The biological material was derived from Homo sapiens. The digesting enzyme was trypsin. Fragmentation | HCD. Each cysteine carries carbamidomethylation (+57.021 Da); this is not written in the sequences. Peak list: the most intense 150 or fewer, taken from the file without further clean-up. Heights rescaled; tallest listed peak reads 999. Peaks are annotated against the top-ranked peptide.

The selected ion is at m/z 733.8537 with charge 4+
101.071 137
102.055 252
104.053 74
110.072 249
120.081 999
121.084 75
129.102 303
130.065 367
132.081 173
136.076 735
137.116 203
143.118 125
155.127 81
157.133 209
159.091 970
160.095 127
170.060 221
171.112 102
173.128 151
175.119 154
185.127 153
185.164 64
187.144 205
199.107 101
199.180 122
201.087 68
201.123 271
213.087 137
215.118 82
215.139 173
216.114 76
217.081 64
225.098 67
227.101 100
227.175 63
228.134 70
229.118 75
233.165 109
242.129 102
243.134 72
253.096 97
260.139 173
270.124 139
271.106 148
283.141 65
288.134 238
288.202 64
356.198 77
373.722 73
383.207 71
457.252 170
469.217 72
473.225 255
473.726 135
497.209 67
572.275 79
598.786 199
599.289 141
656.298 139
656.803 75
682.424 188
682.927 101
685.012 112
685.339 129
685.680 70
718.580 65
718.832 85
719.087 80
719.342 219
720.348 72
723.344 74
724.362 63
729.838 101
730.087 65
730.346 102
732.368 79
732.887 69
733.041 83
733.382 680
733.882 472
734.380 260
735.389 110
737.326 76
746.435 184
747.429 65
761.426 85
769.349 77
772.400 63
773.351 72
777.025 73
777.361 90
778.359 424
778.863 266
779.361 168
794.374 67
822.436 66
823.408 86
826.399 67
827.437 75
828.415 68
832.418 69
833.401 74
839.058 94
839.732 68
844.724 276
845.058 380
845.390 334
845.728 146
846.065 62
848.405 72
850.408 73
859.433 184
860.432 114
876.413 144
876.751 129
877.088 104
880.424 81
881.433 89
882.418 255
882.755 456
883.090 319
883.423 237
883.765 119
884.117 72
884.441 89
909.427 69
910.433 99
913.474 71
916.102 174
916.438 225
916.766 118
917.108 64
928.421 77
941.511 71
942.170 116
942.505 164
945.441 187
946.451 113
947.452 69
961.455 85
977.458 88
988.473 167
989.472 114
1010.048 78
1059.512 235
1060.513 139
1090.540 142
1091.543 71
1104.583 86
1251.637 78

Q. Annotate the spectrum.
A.
- y1 +R, 175.119
- y6, 772.400
- y7 +S, 859.433
- y8 +E, 988.473
- y9 +A, 1059.512
- y10++ +H, 598.786
- y11++ +D, 656.298
- y12++ +F, 729.838
- y13++ +P, 778.359
- y15++ +LV, 884.441
- y17+++ +ER, 685.012
- y18+++ +D, 723.344
- y21+++ +GFC, 844.724
- y22+++ +L, 882.418
- y23+++ +T, 916.102
- b2 +WT, 288.134
- y13-H2O++, 769.349
- b2-H2O, 270.124
- b3-H2O, 383.207
- b15-H2O++, 928.421
- a2, 260.139
- internal LG-CO, 143.118
- internal LG, 171.112
- internal TL-CO, 187.144
- internal AE, 201.087
- internal TL, 215.139
- internal ES, 217.081
- immonium E, 102.055
- immonium H, 110.072
- immonium F, 120.081
- immonium Y, 136.076
- immonium W, 159.091
- immonium F isotope, 121.084
- immonium W isotope, 160.095
- y10++ isotope, 599.289
- y11++ isotope, 656.803
- y12++ isotope, 730.346
- y13++ isotope, 778.863
- y13++ 2nd isotope, 779.361
- y21+++ isotope, 845.058
- y21+++ 2nd isotope, 845.390
- y21+++ 3rd isotope, 845.728
- y7 isotope, 860.432
- y22+++ isotope, 882.755
- y22+++ 2nd isotope, 883.090
- y22+++ 3rd isotope, 883.423
- y23+++ isotope, 916.438
- y23+++ 2nd isotope, 916.766
- y23+++ 3rd isotope, 917.108
- y8 isotope, 989.472
- y9 isotope, 1060.513

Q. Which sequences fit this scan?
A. WTLGFCDERLVPFDHAESTYGLYR (secure, 99%)

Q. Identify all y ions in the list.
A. y1, y6, y7, y8, y9, y10, y11, y12, y13, y15, y17, y18, y21, y22 and y23.

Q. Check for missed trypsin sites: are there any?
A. Cleavage was missed after R9, for a total of 1.

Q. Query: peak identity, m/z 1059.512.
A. The ion y9 accounts for m/z 1059.512: the last 9 residues (AESTYGLYR), charge 1+.